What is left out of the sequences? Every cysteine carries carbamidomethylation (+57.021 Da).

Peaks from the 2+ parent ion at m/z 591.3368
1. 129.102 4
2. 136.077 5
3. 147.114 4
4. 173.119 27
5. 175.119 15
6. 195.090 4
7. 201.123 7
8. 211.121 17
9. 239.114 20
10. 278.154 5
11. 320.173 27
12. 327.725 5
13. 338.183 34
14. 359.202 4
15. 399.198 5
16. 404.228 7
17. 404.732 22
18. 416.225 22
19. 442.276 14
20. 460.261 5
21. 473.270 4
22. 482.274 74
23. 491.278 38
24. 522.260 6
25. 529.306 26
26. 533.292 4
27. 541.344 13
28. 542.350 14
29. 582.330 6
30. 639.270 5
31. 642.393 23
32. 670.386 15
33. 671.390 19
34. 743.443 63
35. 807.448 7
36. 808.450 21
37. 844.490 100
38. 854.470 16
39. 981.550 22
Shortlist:
  SIHTTIIGPSR, probability 99%
Chemical formula: C51H88N16O16; Intensity explained: 69%; Bonds covered: 8 of 10; Taxon: Brucella abortus
Peak labels:
175.119 y1
359.202 y3
416.225 y4
529.306 y5
642.393 y6
743.443 y7
844.490 y8
981.550 y9
491.278 y9++
201.123 b2
338.183 b3
399.198 y4-NH3
482.274 y9-H2O++
320.173 b3-H2O
582.330 parent-H2O++
211.121 HT-CO internal
239.114 HT internal
Probable co-eluting peptide: DGSLHEVPAVR [z=2] - y4 442.276, y5 541.344, b6 639.270, y6 670.386, y7 807.448

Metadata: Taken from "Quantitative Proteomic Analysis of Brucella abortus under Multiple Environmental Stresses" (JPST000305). In terms of species, the sample is from Brucella abortus. Enzyme: trypsin. Which instrument? Q Exactive.